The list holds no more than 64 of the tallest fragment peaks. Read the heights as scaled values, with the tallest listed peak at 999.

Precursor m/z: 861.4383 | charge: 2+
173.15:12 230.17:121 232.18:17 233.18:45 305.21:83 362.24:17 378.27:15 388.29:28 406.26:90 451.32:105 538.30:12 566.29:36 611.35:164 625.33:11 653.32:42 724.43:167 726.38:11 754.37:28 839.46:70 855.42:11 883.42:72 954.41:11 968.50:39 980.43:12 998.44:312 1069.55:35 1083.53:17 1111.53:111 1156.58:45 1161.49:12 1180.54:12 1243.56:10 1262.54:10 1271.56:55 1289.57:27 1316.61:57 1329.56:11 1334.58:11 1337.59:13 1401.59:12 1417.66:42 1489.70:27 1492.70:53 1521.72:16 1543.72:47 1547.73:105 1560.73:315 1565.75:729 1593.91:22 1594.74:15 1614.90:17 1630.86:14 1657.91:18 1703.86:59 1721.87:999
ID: (tmtpro)-TC(cam)STEDIC(cam)K(tmtpro) (0.99)
Mods: a TMTpro tag on the N-terminus, carbamidomethylation on C2, carbamidomethylation on C8 and a TMTpro tag on K9
Formula: C58[13C]14H122N14[15N]4O25S2
Calculated monoisotopic mass: 1720.8621 Da
Error: -0.0 ppm
Intensity explained: 59%
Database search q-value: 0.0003
Protein's organism: Python bivittatus
Precursor neutral mass: 1720.862 Da
Ion assignments:
305.21 → whole tag
378.27 → a1
406.26 → b1
451.32 → y1
538.30 → a2
566.29 → b2
611.35 → y2
625.33 → a3
653.32 → b3
724.43 → y3
726.38 → a4
754.37 → b4
839.46 → y4
855.42 → a5
883.42 → b5
968.50 → y5
980.43 → b6-18
998.44 → b6
1069.55 → y6
1083.53 → a7
1111.53 → b7
1156.58 → y7
1243.56 → a8
1271.56 → b8
1316.61 → y8
1721.87 → precursor

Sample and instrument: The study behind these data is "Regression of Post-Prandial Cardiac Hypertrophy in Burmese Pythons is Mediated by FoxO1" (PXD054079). The sample was obtained from Python bivittatus. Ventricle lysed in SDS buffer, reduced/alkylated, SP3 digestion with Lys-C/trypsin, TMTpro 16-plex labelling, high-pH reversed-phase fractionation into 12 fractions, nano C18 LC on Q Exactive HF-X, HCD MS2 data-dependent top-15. Digestion: trypsin. Instrument of acquisition: Q Exactive HF-X. Peaks come from MaxQuant's processed lists, in which most multiply charged fragments are given as 1+.